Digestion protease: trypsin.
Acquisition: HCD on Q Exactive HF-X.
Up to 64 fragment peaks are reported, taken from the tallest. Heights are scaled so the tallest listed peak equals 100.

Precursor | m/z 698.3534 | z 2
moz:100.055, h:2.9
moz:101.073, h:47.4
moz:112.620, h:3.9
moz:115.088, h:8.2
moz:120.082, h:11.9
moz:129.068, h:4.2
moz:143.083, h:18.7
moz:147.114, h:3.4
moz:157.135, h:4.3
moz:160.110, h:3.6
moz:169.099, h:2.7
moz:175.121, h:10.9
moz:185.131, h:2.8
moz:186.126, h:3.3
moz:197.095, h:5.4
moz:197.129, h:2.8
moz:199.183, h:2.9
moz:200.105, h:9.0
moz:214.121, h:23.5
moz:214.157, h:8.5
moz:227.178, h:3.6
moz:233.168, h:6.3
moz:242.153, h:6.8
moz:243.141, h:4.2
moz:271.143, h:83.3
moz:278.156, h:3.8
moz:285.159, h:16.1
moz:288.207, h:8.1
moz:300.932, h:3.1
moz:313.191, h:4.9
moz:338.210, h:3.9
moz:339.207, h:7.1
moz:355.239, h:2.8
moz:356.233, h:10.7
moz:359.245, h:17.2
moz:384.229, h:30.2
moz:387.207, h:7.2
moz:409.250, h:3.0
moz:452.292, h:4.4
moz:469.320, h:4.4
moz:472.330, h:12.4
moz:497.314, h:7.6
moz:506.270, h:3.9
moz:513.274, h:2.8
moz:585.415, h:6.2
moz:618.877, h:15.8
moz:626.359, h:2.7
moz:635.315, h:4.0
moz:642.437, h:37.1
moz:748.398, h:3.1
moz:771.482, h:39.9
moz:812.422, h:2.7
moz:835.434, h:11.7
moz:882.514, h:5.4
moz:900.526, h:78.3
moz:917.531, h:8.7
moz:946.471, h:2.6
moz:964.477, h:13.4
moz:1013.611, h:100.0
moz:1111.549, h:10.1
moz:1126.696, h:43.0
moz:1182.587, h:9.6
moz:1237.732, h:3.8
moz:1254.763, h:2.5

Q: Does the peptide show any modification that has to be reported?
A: The answer is no.

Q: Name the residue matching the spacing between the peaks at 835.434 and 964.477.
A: Measured gap 129.043 versus residue mass 129.043: a match to glutamate (E).

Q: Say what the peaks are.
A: 147.114 (y1); 278.156 (y2); 506.270 (y4); 635.315 (y5); 748.398 (y6); 835.434 (y7); 964.477 (y8); 1111.549 (y9); 1182.587 (y10); 214.121 (b2); 285.159 (b3); 946.471 (y8-H2O); 197.095 (b2-NH3); 186.126 (a2); 120.082 (immonium F)

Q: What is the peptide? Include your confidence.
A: VNAFESIEDIMK
How sure: 0.99
Probable co-eluting peptide: AAQILEEGLLALR (2+), giving 143.083 (b2); 175.121 (y1); 271.143 (b3); 288.207 (y2); 359.245 (y3); 384.229 (b4); 472.330 (y4); 497.314 (b5); 585.415 (y5); 626.359 (b6); 642.437 (y6); 771.482 (y7); 812.422 (b8); 900.526 (y8); 1013.611 (y9); 1126.696 (y10); 1254.763 (y11)